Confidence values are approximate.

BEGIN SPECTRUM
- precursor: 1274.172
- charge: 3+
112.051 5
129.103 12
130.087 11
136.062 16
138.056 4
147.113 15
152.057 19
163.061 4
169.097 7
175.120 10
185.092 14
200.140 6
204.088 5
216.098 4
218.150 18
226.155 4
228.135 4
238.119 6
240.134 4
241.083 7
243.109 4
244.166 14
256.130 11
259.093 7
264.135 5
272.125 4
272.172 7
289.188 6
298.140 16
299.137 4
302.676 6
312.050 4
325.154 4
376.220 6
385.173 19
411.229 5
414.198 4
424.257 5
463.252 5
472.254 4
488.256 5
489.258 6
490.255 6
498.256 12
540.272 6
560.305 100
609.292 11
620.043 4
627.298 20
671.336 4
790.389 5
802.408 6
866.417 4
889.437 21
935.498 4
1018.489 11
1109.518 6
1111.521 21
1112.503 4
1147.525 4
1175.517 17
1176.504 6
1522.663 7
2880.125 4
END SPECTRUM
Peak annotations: {"y1-H2O": 129.103, "y1-NH3": 130.087, "y1": 147.113, "internal PA": 169.097, "b2": 185.092, "y2-H2O": 200.140, "y2": 218.150, "a3": 228.135, "b3-H2O": 238.119, "internal PAA": 240.134, "internal EE-H2O": 241.083, "internal QN": 243.109, "b3": 256.130, "internal EE": 259.093, "internal PSS": 272.125, "y3": 289.188, "internal PAE": 298.140, "y4": 376.220, "b4": 385.173, "internal PSSAA": 414.198, "y5": 463.252, "b5": 498.256, "y6": 560.305, "b6-H2O": 609.292, "b6": 627.298, "y7-NH3": 671.336, "y8": 802.408, "y9": 889.437, "y10": 1018.489, "y11": 1147.525}
Putative peptide: SPAELEPAATQNEEEEDDDDDDEEEESNQPSSAAK
Match probability: 90%
Elemental formula: C150H226N40O77; Calculated monoisotopic mass: 3819.4998 Da; Bonds covered: 15 of 34; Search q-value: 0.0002; Protein: Ribosome quality control complex subunit 2 (NCU09191, Q1K6E8); Protein's organism: Neurospora crassa; Residues the ladder does not order: S1-P2, P7-E24, N28-Q29

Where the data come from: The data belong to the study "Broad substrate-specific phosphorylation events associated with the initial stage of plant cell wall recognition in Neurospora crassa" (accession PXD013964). Sample origin: Neurospora crassa. Proteins were digested with trypsin. Data acquired on Q Exactive.